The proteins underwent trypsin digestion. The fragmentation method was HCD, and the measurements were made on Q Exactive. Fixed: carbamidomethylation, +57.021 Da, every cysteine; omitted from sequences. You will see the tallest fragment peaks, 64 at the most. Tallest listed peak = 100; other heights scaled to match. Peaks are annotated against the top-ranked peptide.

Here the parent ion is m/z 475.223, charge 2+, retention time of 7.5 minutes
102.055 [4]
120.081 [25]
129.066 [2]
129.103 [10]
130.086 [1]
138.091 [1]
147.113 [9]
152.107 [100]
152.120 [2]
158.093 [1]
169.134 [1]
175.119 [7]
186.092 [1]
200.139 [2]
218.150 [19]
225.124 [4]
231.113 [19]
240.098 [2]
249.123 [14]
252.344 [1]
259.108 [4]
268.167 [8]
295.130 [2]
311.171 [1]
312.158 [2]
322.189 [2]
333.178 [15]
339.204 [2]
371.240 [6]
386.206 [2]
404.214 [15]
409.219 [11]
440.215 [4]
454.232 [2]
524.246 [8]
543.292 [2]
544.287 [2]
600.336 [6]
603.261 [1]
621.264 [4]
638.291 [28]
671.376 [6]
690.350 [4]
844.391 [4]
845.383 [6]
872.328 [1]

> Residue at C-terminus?
That is arginine (R).

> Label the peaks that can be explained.
y5 638.291
imm(F) 120.081
y3 409.219
y4 524.246
y1 175.119
y5-NH3 621.264
b2 312.158
b2-NH3 295.130
y2 322.189
y1-NH3 158.093

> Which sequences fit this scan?
DK(cr)NDSFR (confident, 99%)

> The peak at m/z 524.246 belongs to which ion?
m/z 524.246 is y4: the last 4 residues (DSFR), charge 1+.

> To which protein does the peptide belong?
Citrate synthase (gltA, P0ABH7), residues 294 to 300.

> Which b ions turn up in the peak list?
b2.